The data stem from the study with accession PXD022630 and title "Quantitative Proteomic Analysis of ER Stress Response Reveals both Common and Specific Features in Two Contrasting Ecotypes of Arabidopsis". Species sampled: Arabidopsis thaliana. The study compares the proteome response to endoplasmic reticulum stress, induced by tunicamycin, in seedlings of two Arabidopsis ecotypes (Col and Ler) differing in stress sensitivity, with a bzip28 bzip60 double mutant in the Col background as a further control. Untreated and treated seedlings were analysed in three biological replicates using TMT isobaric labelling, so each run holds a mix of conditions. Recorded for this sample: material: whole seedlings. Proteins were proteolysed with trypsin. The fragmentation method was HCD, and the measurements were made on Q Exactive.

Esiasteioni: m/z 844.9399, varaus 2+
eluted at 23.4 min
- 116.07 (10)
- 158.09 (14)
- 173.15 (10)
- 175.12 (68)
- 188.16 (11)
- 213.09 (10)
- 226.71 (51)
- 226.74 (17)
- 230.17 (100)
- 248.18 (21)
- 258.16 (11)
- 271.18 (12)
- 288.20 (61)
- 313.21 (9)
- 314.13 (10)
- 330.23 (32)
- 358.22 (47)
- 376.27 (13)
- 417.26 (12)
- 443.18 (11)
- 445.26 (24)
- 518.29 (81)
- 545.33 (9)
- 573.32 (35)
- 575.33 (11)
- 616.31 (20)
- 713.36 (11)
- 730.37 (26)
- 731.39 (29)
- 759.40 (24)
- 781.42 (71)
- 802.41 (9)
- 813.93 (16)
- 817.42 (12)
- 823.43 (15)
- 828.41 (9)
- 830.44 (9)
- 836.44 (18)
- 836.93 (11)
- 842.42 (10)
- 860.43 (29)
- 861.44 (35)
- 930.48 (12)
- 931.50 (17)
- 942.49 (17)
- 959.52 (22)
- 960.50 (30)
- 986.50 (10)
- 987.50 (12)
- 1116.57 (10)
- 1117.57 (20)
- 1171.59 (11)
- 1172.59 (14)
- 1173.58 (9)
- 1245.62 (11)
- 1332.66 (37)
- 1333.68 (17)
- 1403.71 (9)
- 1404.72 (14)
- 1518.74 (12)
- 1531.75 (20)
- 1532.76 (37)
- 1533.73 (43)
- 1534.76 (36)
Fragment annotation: y1-NH3 = 158.09 | y1 = 175.12 | internal PD = 213.09 | intact tag = 230.17 | y2-NH3 = 271.18 | y2 = 288.20 | internal PDT = 314.13 | a1 = 330.23 | b1 = 358.22 | internal PDTE = 443.18 | b2 = 445.26 | y4 = 518.29 | a3 = 545.33 | b3 = 573.32 | y6-NH3 = 713.36 | y6 = 730.37 | b4 = 759.40 | precursor-NH3^2+ = 836.44 | precursor-NH3^2+ iso1 = 836.93 | b5-H2O = 842.42 | b5 = 860.43 | y8 = 930.48 | b6-NH3 = 942.49 | b6 = 959.52 | y9 = 1116.57 | b8 = 1171.59 | b8 iso1 = 1172.59 | b8 iso2 = 1173.58
First choice: [TMT6plex]-QSQWTVPDTELR (almost certain)
Modifications: a TMT 6/10/11-plex tag on the N-terminus | Chemical formula: C71[13C]4H118N19[15N]O24 | Theoretical neutral mass: 1687.8732 Da | Precursor mass error: -4.7 ppm | Matched intensity: 50% | Neutral mass: 1687.865 Da